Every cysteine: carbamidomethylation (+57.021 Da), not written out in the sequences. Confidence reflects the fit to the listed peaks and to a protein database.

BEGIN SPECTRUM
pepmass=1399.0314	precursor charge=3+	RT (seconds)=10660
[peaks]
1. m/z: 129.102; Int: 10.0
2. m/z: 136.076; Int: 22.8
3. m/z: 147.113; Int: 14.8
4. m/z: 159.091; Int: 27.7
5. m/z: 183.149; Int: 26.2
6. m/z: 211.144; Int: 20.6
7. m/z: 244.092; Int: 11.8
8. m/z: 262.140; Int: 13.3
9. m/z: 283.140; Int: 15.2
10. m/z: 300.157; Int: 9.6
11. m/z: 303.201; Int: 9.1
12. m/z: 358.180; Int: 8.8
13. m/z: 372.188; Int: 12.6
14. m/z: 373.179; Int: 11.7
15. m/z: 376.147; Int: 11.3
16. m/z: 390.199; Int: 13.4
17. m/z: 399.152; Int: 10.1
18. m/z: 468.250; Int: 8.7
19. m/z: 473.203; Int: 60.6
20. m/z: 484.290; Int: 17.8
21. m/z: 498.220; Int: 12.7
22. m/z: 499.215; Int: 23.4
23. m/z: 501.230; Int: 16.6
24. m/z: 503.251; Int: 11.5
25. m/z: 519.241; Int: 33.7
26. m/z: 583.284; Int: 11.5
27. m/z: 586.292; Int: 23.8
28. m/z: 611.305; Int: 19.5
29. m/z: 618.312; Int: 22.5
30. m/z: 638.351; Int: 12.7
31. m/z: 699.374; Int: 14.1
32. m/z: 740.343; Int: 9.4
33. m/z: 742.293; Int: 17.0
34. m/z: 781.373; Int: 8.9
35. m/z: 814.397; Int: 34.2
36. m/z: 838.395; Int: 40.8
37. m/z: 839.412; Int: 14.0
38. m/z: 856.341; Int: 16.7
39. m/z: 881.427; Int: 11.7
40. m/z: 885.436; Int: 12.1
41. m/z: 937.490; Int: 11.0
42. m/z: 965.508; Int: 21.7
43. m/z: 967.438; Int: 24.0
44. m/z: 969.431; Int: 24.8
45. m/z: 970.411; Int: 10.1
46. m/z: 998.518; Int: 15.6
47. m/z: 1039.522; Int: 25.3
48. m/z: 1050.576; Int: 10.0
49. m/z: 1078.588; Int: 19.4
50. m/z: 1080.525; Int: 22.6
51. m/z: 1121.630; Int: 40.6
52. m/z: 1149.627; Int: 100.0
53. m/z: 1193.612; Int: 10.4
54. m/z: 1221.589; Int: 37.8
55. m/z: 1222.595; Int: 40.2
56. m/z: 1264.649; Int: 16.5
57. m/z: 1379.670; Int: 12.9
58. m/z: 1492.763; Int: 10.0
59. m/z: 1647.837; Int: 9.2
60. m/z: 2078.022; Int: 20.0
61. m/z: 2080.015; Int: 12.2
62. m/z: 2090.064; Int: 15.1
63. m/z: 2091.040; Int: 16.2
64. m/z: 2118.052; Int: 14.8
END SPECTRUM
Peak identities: 147.11 is y1, 262.14 is y2, 390.20 is y3, 519.24 is y4, 618.31 is y5, 781.37 is y6, 838.40 is y7, 967.44 is y8, 1080.53 is y9, 1193.61 is y10, 1264.65 is y11, 1379.67 is y12, 1492.76 is y13, 2078.02 is y18, 1039.52 is y18^2, 484.29 is b4, 965.51 is b9, 1078.59 is b10, 1149.63 is b11, 1647.84 is b16, 2118.05 is b20, 129.10 is y1-18, 372.19 is y3-18, 501.23 is y4-18, 1121.63 is a11, 2090.06 is a20, 183.15 is int LP-28, 211.14 is int LP, 244.09 is int DQ, 283.14 is int PGQ, 300.16 is int LDA, 473.20 is int QTDQ, 499.22 is int PGQTD, 586.29 is int PPYDI, 699.37 is int PPYDIL, 136.08 is Y immonium
Shortlist:
  VIDRPPSAELAPGQTDQDNLPPYDILDALLEGYVEQDK - 0.99
Elemental formula: C185H288N46O65
Monoisotopic mass: 4194.0645 Da
Precursor error: +1.9 ppm
Backbone bonds with an ion: 19 of 37
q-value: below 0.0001
Protein: Glutamine-dependent NAD(+) synthetase (nadE, B4EZV9)
Protein positions: 441-478
Organism: Proteus mirabilis

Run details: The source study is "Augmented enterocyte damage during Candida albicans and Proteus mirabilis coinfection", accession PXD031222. The study covers Candida albicans and Proteus mirabilis HI4320. The enzyme used for digestion was trypsin. The peptides were measured on Q Exactive HF.